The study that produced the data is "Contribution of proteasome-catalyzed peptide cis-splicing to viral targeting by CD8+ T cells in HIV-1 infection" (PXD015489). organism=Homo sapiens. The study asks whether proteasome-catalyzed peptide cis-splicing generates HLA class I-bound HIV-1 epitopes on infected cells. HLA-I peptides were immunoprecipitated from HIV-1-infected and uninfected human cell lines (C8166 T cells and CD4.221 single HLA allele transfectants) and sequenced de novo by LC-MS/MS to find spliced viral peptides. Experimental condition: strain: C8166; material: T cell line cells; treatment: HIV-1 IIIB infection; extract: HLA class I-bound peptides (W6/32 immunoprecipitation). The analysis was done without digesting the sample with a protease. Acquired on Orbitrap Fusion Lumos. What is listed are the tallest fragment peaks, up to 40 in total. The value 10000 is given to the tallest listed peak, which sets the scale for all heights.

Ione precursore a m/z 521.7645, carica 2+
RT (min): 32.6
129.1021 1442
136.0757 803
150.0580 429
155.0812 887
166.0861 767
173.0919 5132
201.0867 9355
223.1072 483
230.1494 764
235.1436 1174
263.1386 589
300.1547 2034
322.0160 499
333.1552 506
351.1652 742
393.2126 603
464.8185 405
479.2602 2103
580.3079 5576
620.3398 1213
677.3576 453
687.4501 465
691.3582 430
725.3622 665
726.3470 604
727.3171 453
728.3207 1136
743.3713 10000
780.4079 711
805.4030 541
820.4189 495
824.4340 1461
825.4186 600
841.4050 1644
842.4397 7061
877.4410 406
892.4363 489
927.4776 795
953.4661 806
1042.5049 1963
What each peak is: 136.0757 [immonium Y], 166.0861 [y1], 173.0919 [a2], 201.0867 [b2], 223.1072 [y2], 230.1494 [internal TK], 235.1436 [internal VY-CO], 263.1386 [internal VY], 300.1547 [b3], 333.1552 [y3-H2O], 351.1652 [y3], 393.2126 [internal YTK], 479.2602 [y4], 580.3079 [y5], 725.3622 [y6-H2O], 726.3470 [y6-NH3], 743.3713 [y6], 820.4189 [b7], 824.4340 [y7-H2O], 825.4186 [y7-NH3], 842.4397 [y7], 877.4410 [b8], 953.4661 [y8-H2O]
Proposed sequence: AEVYTKQGF
Certainty: confident
Other contenders: none
Modified residues: none; Calculated monoisotopic mass: 1041.5131 Da; Precursor mass error: +1.3 ppm; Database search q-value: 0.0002; Protein: C-1-tetrahydrofolate synthase, cytoplasmic (MTHFD1, P11586); Location: 849-857; Observed mass: 1041.514 Da; Residues the ladder does not order: A1-E2